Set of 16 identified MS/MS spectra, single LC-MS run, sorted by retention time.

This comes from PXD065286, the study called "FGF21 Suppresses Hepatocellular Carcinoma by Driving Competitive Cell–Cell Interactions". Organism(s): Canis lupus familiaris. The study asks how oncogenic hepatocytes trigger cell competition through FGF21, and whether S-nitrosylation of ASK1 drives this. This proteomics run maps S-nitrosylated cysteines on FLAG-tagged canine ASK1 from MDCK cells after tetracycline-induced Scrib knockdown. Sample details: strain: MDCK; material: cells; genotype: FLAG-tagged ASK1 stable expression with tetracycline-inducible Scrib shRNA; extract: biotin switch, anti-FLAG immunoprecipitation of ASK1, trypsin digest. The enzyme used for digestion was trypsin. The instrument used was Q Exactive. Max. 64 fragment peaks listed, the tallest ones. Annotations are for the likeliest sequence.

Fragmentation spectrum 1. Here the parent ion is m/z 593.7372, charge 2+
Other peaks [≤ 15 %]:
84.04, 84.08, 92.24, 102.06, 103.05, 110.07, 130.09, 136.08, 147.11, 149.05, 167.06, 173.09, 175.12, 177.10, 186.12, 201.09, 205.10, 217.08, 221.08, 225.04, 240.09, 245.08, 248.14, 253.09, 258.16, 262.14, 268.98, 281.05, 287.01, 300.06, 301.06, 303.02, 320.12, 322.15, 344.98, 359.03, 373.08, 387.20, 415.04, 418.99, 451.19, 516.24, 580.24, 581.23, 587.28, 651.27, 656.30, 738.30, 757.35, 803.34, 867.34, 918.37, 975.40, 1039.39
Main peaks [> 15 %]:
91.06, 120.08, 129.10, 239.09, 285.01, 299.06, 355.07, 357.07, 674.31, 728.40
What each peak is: 84.04 imm E-18, 102.06 imm E, 120.08 imm F, 175.12 y_1, 177.10 a_2, 205.10 b_2, 258.16 y_2-64, 320.12 b_3, 322.15 y_2, 387.20 y_3-64, 451.19 y_3, 516.24 y_4-64, 580.24 y_4, 587.28 y_5-64, 651.27 y_5, 674.31 y_6-64, 738.30 y_6, 867.34 y_7, 918.37 y_8-64, 1039.39 y_9
First choice: FGDESAEEM[+15.9949]R (99%)
PTMs: oxidation on M9
Order taken from the database: none

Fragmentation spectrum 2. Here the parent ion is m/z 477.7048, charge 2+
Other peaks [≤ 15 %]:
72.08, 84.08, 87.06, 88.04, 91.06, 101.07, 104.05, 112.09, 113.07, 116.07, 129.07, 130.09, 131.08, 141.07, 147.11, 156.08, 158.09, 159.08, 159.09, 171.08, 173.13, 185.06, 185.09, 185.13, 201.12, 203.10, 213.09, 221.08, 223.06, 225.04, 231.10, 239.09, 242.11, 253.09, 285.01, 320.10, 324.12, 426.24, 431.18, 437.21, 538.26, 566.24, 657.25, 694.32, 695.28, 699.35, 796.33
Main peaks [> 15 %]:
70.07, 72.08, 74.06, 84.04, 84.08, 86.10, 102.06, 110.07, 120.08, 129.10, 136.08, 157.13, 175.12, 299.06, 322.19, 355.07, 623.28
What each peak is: 74.06 imm T, 84.04 imm E-18, 86.10 imm L/I, 102.06 imm E, 112.09 imm R-17, 131.08 a_2, 141.07 b_2-18, 158.09 y_1-17, 159.08 b_2, 175.12 y_1, 242.11 b_3-18, 324.12 y_2, 566.24 y_4, 695.28 y_5, 796.33 y_6
First choice: GTTEEIC[+45.9877]R (90%)

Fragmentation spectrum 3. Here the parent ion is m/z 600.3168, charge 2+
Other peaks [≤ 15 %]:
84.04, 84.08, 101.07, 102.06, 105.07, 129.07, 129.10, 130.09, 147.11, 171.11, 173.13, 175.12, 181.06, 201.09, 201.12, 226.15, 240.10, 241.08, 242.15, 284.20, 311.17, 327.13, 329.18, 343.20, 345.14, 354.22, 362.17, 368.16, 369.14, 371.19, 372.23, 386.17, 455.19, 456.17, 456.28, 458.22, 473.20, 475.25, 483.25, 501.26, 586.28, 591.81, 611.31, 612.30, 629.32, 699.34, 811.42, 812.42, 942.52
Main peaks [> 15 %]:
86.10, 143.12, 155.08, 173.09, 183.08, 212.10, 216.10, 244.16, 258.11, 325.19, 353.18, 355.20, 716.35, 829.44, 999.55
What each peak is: 84.04 imm E-18, 84.08 imm K-17, 86.10 imm L/I, 101.07 imm Q, 102.06 a_1, 129.07 AG internal, 129.10 y_1-18, 130.09 y_1-17, 143.12 GL-28 internal, 147.11 y_1, 171.11 GL internal, 173.09 a_2, 173.13 LS-28 internal, 183.08 b_2-18, 201.09 b_2, 201.12 LS internal, 216.10 SQ internal, 226.15 y_2-18, 240.10 b_3-18, 242.15 AGL internal, 244.16 y_2, 258.11 b_3, 284.20 GLL internal, 311.17 LSQ-18 internal, 327.13 SQE-18 internal, 329.18 LSQ internal, 343.20 a_4, 345.14 SQE internal, 353.18 b_4-18, 355.20 y_3-17, 368.16 QEQ-18 internal, 371.19 b_4, 372.23 y_3, 386.17 QEQ internal, 458.22 LSQE internal, 473.20 SQEQ internal, 483.25 y_4-18, 501.26 y_4, 591.81 p-17^2, 611.31 y_5-18, 612.30 y_5-17, 629.32 y_5, 716.35 y_6, 812.42 y_7-17, 829.44 y_7, 942.52 y_8, 999.55 y_9
First choice: EAGLLSQEQPK (99%)
PTMs: none
Protein match: Transmembrane protein 40 (TMEM40, A0A8C0TGR4)
Order taken from the database: E1-A2

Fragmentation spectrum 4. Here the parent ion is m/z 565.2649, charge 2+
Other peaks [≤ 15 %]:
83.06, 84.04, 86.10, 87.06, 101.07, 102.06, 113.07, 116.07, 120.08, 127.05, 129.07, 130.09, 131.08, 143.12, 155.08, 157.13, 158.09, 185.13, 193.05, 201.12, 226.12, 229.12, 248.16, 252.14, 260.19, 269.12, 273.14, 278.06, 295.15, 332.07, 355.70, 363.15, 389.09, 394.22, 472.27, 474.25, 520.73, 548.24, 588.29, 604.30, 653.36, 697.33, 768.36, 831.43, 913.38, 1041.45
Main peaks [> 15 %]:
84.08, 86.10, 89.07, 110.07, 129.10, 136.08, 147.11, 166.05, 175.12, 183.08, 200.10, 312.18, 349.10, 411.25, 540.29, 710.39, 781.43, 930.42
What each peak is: 84.04 imm E-18, 86.10 imm L/I, 101.07 imm Q, 102.06 imm E, 110.07 imm H, 129.07 AG internal, 158.09 y_1-17, 175.12 y_1, 183.08 b_2-17, 200.10 b_2, 201.12 EV-28 internal, 229.12 EV internal, 278.06 QC[+45.9877] internal, 295.15 y_2-17, 312.18 y_2, 332.07 b_3-17, 349.10 b_3, 355.70 y_6^2, 394.22 y_3-17, 411.25 y_3, 520.73 y_9-18^2, 540.29 y_4, 653.36 y_5, 710.39 y_6, 781.43 y_7, 930.42 y_8
First choice: AQC[+45.9877]AGIEVHR (90%)
Protein match: Golgin A3 (GOLGA3, A0A8C0PBI3)

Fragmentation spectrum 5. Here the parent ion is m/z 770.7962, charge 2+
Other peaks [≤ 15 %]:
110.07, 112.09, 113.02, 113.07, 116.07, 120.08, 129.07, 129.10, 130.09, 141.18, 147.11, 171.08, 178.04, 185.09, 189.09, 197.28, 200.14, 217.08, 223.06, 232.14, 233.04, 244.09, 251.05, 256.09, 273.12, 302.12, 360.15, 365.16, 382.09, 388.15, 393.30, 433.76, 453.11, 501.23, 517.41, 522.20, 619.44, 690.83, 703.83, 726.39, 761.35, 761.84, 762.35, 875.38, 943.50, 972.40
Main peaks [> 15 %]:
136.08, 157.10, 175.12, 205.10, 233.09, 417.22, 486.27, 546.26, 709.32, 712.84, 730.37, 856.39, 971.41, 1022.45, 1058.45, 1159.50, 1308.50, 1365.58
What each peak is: 112.09 imm R-17, 120.08 imm F, 136.08 imm Y, 171.08 TS-18 internal, 175.12 y_1, 189.09 TS internal, 205.10 a_2, 223.06 C[+45.9877]T-28 internal, 232.14 y_2, 233.04 C[+45.9877]T-18 internal, 233.09 b_2, 251.05 C[+45.9877]T internal, 382.09 b_3, 417.22 y_4, 453.11 C[+45.9877]TSD internal, 546.26 y_5, 709.32 y_6, 856.39 y_7, 971.41 y_8, 1058.45 y_9, 1159.50 y_10, 1308.50 y_11
First choice: TMC[+45.9877]TSDFYEGQGR (90%)

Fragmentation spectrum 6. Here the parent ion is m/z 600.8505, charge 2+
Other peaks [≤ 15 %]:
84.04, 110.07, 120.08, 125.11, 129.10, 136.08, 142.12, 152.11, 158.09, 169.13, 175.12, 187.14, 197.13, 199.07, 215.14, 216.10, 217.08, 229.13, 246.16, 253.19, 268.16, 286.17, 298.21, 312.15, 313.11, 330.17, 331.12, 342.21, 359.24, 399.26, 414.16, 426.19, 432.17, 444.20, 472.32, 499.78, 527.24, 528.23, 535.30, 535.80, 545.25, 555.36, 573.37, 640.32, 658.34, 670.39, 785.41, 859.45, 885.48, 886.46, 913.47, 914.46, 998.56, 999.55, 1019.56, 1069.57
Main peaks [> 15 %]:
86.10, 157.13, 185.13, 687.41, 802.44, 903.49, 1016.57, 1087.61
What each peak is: 86.10 imm L/I, 157.13 a_2, 158.09 y_1-17, 175.12 y_1, 185.13 b_2, 187.14 LT-28 internal, 197.13 LT-18 internal, 199.07 TD-18 internal, 215.14 LT internal, 216.10 NT internal, 217.08 TD internal, 229.13 y_2-17, 246.16 y_2, 268.16 ALT-18 internal, 286.17 ALT internal, 298.21 b_3, 312.15 LTD-18 internal, 313.11 TDN-18 internal, 330.17 LTD internal, 331.12 TDN internal, 342.21 y_3-17, 359.24 y_3, 399.26 b_4, 432.17 TDNT internal, 472.32 y_4, 499.78 y_9-18^2, 535.30 y_10-18^2, 535.80 y_10-17^2, 555.36 y_5-18, 573.37 y_5, 687.41 y_6, 785.41 y_7-17, 802.44 y_7, 885.48 y_8-18, 886.46 y_8-17, 903.49 y_8, 998.56 y_9-18, 999.55 y_9-17, 1016.57 y_9, 1087.61 y_10
First choice: IALTDNTLIAR (99%)
PTMs: none
Order taken from the database: none

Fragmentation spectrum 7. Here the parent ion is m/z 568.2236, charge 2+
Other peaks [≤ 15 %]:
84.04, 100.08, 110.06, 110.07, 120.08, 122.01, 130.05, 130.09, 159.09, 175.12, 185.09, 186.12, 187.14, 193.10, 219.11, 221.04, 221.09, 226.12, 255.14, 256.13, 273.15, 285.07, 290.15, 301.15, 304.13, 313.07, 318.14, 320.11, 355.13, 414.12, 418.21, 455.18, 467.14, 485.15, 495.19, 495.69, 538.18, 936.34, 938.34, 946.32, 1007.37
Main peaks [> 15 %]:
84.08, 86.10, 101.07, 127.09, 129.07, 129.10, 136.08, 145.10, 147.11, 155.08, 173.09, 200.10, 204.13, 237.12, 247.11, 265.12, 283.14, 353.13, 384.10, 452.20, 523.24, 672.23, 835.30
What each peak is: 84.08 imm K-17, 101.07 a_2, 129.07 b_2, 129.10 y_1-18, 130.09 y_1-17, 136.08 imm Y, 145.10 AT-28 internal, 147.11 y_1, 155.08 AT-18 internal, 173.09 AT internal, 186.12 y_2-18, 200.10 b_3, 204.13 y_2, 221.04 C[+45.9877]A internal, 237.12 TY-28 internal, 247.11 TY-18 internal, 265.12 TY internal, 273.15 a_4, 283.14 b_4-18, 285.07 YC[+45.9877]-28 internal, 301.15 b_4, 313.07 YC[+45.9877] internal, 320.11 C[+45.9877]AV internal, 353.13 y_3, 384.10 YC[+45.9877]A internal, 414.12 TYC[+45.9877] internal, 452.20 y_4, 485.15 ATYC[+45.9877] internal, 523.24 y_5, 672.23 y_6, 835.30 y_7, 936.34 y_8, 1007.37 y_9
First choice: GAATYC[+45.9877]AVC[+45.9877]GK (90%)
Protein match: Cytoplasmic 60S subunit biogenesis factor ZNF622 (ZNF622, A0A8P0THT0)

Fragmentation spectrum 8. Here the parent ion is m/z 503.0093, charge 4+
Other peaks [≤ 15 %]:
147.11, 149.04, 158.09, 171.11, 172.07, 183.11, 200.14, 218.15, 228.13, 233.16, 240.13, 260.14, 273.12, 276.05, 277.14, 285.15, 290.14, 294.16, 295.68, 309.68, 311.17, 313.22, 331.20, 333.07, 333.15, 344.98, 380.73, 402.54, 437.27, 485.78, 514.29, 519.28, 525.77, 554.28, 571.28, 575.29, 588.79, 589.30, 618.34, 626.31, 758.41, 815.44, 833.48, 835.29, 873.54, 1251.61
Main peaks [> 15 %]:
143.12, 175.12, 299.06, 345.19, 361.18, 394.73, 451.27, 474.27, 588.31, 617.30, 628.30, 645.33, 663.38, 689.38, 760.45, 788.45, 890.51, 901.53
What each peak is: 143.12 VA-28 internal, 158.09 y_1-17, 171.11 VA internal, 172.07 GN internal, 175.12 y_1, 200.14 QV-28 internal, 228.13 QV internal, 260.14 b_4^2, 273.12 y_2-17, 277.14 b_2-17, 285.15 LGN internal, 290.14 y_2, 294.16 b_2, 309.68 b_5^2, 345.19 b_6^2, 361.18 y_3, 394.73 b_7^2, 451.27 b_8^2, 474.27 y_4, 519.28 b_4, 525.77 b_9^2, 554.28 b_10^2, 571.28 y_5-17, 588.31 y_5, 588.79 b_11-18^2, 617.30 b_12-18^2, 618.34 b_5, 626.31 b_12^2, 628.30 y_6-17, 645.33 y_6, 689.38 b_6, 758.41 y_7, 760.45 a_7, 788.45 b_7, 815.44 y_8, 873.54 a_8, 901.53 b_8, 1251.61 b_12
First choice: HRPQVAVIC[+45.9877]GSGLGNLADR (90%)
Protein match: Purine nucleoside phosphorylase (PNP, A0A8C0MLT7)

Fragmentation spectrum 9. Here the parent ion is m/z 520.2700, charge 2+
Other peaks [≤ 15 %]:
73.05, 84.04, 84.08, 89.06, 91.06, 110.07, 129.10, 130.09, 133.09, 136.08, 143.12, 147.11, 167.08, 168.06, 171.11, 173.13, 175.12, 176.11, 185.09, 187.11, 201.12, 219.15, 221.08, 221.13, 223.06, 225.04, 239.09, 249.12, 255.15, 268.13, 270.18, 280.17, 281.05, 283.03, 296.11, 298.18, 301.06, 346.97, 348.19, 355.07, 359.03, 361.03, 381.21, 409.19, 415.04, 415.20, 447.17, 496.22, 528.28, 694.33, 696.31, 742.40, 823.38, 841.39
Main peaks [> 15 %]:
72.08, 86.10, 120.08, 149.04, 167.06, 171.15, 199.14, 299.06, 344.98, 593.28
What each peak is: 72.08 imm V, 84.08 imm K-17, 86.10 imm L/I, 120.08 imm F, 129.10 y_1-18, 130.09 y_1-17, 147.11 y_1, 167.08 PS-18 internal, 171.15 a_2, 173.13 SI-28 internal, 185.09 PS internal, 199.14 b_2, 201.12 SI internal, 221.13 FT-28 internal, 249.12 FT internal, 280.17 PSI-18 internal, 296.11 y_2, 298.18 PSI internal, 348.19 VFT internal, 409.19 y_3, 496.22 y_4, 593.28 y_5, 694.33 y_6, 823.38 y_7-18, 841.39 y_7
First choice: VVFTPSIC[+45.9877]K (90%)

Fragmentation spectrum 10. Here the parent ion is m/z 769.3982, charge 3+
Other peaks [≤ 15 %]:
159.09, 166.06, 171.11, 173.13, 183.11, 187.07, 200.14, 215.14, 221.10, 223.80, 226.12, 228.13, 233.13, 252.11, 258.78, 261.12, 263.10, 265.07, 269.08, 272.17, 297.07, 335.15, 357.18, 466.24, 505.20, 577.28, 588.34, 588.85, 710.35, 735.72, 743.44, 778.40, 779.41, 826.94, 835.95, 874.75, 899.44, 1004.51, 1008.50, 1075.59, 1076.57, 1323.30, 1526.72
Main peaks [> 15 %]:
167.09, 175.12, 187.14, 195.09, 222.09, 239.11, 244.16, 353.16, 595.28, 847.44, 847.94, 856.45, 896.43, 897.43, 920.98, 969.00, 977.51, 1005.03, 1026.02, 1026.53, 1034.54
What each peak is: 175.12 y_1, 200.14 NL-28 internal, 221.10 b_2-18, 228.13 NL internal, 233.13 PY-28 internal, 239.11 b_2, 244.16 y_3^2, 261.12 PY internal, 335.15 b_3-18, 353.16 b_3, 357.18 NLE internal, 466.24 b_4, 588.34 y_9^2, 595.28 b_5, 735.72 y_17^3, 847.44 y_13-18^2, 847.94 y_13-17^2, 856.45 y_13^2, 920.98 y_14^2, 969.00 y_15-17^2, 977.51 y_15^2, 1026.02 y_16-17^2, 1026.53 y_16-17^2 isotope, 1034.54 y_16^2
First choice: THNLEPYFESFINNLRRR (90%)
PTMs: none
Protein match: Keratin, type II cytoskeletal 1 (KRT1, P04264)
Order taken from the database: P6-E9, S10-L15

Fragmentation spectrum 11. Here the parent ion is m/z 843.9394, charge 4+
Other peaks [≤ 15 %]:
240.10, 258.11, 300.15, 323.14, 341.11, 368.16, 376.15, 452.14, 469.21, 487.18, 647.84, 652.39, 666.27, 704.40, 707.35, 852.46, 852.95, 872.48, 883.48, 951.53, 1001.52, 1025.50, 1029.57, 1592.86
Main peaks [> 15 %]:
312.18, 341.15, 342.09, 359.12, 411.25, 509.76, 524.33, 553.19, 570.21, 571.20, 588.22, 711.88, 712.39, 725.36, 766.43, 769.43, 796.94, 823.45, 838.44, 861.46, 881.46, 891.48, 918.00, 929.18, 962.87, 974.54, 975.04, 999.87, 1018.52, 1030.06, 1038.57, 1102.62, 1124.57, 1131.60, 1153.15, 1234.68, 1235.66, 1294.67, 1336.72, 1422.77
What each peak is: 240.10 EQ-18 internal, 258.11 EQ internal, 300.15 LEG internal, 312.18 y_2, 341.11 b_3-18, 342.09 b_3-17, 359.12 b_3, 368.16 GFY internal, 411.25 y_3, 469.21 GFYT internal, 487.18 b_4, 509.76 y_8^2, 524.33 y_4, 570.21 b_5-18, 571.20 b_5-17, 588.22 b_5, 647.84 y_10^2, 652.39 y_5, 711.88 y_11^2, 712.39 y_11^2 isotope, 766.43 y_6, 796.94 y_13^2, 823.45 y_20^3, 852.46 y_14-18^2, 852.95 y_14-17^2, 861.46 y_14^2, 872.48 y_21^3, 881.46 y_7, 891.48 y_22^3, 918.00 y_15^2, 929.18 y_23^3, 962.87 y_24^3, 974.54 y_16^2, 975.04 y_16^2 isotope, 1018.52 y_8, 1029.57 y_17-18^2, 1030.06 y_17-17^2, 1038.57 y_17^2, 1102.62 y_18^2, 1131.60 y_9, 1153.15 y_19^2, 1234.68 y_20^2, 1294.67 y_10, 1336.72 y_22^2, 1422.77 y_11, 1592.86 y_13
First choice: DNEQTIGFYTKQILEGLKYLHDNQIVHR (99%)
PTMs: none
Protein match: mitogen-activated protein kinase kinase kinase (MAP3K5, A0A8C0M897)
Order taken from the database: D1-E3, G16-L17, H27-R28

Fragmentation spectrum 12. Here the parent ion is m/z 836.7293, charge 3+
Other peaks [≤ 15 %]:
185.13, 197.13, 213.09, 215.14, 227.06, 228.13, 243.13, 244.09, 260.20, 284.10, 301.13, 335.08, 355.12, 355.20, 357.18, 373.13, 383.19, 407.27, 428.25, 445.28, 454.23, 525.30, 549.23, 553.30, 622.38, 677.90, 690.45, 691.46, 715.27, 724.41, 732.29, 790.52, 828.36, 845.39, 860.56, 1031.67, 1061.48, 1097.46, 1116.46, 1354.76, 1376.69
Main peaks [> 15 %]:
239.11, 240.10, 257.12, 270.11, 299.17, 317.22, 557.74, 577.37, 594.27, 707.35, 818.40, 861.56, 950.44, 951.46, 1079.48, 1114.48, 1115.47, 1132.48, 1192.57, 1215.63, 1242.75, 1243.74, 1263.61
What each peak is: 260.20 y_2, 284.10 b_2-17, 299.17 QGL internal, 301.13 b_2, 317.22 y_3, 335.08 C[+45.9877]QG internal, 355.12 EDQ-18 internal, 357.18 DQI internal, 373.13 EDQ internal, 428.25 y_4-17, 445.28 y_4, 594.27 y_5, 707.35 y_6, 715.27 b_6-17, 732.29 b_6, 818.40 y_7-17, 828.36 b_7-17, 845.39 b_7, 950.44 y_8, 1061.48 y_9-18, 1079.48 y_9, 1114.48 b_10-18, 1115.47 b_10-17, 1132.48 b_10, 1192.57 y_10, 1263.61 y_11, 1376.69 y_12
First choice: WNTDNTLGTEIAIEDQIC[+45.9877]QGLK (90%)

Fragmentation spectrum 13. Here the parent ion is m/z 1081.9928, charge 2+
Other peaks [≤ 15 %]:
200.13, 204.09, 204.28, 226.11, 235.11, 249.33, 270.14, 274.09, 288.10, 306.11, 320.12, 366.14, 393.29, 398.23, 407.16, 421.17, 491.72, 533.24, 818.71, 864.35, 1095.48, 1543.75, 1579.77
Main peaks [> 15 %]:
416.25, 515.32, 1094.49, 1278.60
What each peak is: 235.11 SF internal, 270.14 PTA internal, 288.10 b_3-18, 306.11 b_3, 320.12 FGD internal, 398.23 y_4-18, 407.16 SFGD internal, 416.25 y_4, 515.32 y_5, 1094.49 y_10, 1278.60 y_12
First choice: MSSFGDFIALSDIC[+45.9877]DVPTAK (90%)

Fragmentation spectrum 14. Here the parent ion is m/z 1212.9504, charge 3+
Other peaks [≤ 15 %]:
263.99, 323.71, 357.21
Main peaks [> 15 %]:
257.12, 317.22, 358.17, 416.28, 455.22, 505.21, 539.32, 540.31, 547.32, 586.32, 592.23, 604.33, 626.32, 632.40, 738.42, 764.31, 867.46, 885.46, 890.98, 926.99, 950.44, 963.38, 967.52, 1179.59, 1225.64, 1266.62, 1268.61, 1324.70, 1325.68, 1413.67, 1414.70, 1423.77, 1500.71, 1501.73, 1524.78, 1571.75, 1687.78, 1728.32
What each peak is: 257.12 QQ internal, 317.22 y_3, 358.17 TQQ internal, 416.28 y_4, 455.22 b_6-18, 505.21 PMFE internal, 539.32 PGSVVV internal, 547.32 y_5, 586.32 b_7, 738.42 b_9-18, 764.31 PMFEQM internal, 867.46 b_10-18, 885.46 b_10, 1179.59 y_10, 1225.64 b_14, 1266.62 y_11, 1324.70 b_15, 1413.67 y_12, 1423.77 b_16, 1500.71 y_13, 1571.75 y_14
First choice: IGTSGGIGLEPGSVVVTQQAVDASFSPMFEQMVLGK (90%)
PTMs: none
Order taken from the database: I1-I7, G8-E10, P11-V14, T17-D22, P27-Q31, L34-K36

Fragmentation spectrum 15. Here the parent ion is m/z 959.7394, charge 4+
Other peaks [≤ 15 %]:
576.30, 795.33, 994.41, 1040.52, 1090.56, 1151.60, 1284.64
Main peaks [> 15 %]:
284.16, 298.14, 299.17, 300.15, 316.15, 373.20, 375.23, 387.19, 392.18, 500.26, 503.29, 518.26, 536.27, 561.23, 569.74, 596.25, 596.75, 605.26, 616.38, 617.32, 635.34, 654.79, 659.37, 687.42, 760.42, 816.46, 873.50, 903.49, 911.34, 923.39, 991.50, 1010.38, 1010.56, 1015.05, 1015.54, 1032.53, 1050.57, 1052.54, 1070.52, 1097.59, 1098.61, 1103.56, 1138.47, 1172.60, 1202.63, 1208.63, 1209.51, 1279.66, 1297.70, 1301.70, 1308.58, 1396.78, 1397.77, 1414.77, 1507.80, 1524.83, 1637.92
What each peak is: 298.14 IDS-18 internal, 299.17 VQA internal, 300.15 ALD internal, 316.15 IDS internal, 387.19 DSLA internal, 392.18 LDY internal, 561.23 b_10-17^2, 569.74 b_10^2, 596.25 b_11-18^2, 596.75 b_11-17^2, 605.26 b_11^2, 654.79 b_12^2, 659.37 y_6, 760.42 y_7, 873.50 y_8, 911.34 b_8, 1010.56 y_9, 1015.05 y_18^2, 1015.54 y_18^2 isotope, 1050.57 y_19^2, 1097.59 y_10, 1098.61 y_20-17^2, 1138.47 b_10, 1209.51 b_11, 1297.70 y_12, 1308.58 b_12, 1396.78 y_13, 1507.80 y_14-17, 1524.83 y_14, 1637.92 y_15
First choice: SQEDEAHNVQAVIDSLALDYLQVSLSHITGENIVK (90%)
PTMs: none
Protein match: Centrosomal protein 95 (CEP95, A0A8C0NLB4)
Order taken from the database: S1-N8, V9-Q10, I13-L16, L18-Y20, S24-L25, G30-K35
Probably co-isolated: TTVAYVINEASQGQLVVAESEALQSLR (3+), giving 373.20 b_4, 375.23 y_3, 503.29 y_4, 536.27 b_5, 616.38 y_5, 635.34 b_6, 687.42 y_6, 816.46 y_7, 903.49 y_8, 991.50 b_9, 1032.53 y_9, 1103.56 y_10, 1202.63 y_11, 1301.70 y_12

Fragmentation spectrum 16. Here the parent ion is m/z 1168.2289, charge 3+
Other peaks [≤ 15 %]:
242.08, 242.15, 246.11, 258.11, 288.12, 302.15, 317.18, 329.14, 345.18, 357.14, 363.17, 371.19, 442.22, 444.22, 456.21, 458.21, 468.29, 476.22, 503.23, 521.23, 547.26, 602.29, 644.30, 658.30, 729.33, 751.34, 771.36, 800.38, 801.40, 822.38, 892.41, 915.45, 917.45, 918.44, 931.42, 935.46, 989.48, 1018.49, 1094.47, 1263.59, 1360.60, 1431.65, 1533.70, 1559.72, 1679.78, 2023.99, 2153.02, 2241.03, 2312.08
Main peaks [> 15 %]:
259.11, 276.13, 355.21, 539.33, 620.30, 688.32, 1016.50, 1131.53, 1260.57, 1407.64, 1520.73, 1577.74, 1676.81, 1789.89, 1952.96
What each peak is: 242.15 LQ internal, 246.11 SSA internal, 258.11 QE internal, 259.11 b_2-17, 276.13 b_2, 288.12 EAS internal, 302.15 AVM internal, 329.14 QEA internal, 345.18 SSAV internal, 355.21 y_3, 363.17 b_3, 371.19 LQE internal, 468.29 y_4, 503.23 b_5-18, 521.23 b_5, 539.33 y_5, 602.29 b_6-18, 620.30 b_6, 688.32 y_6, 751.34 b_7, 801.40 y_7, 822.38 b_8, 915.45 y_8, 917.45 b_9-18, 918.44 b_9-17, 935.46 b_9, 1016.50 y_9, 1131.53 y_10, 1260.57 y_11, 1263.59 b_12, 1407.64 y_12, 1520.73 y_13, 1559.72 y_14-18, 1577.74 y_14, 1676.81 y_15, 1789.89 y_16, 1952.96 y_17, 2023.99 y_18, 2153.02 y_19
First choice: FQSSAVMALQEASEAYLVGLFEDTNLC[+45.9877]AIHAK (90%)
Protein match: Histone H3 (H3C13, A0A8C0QMM4)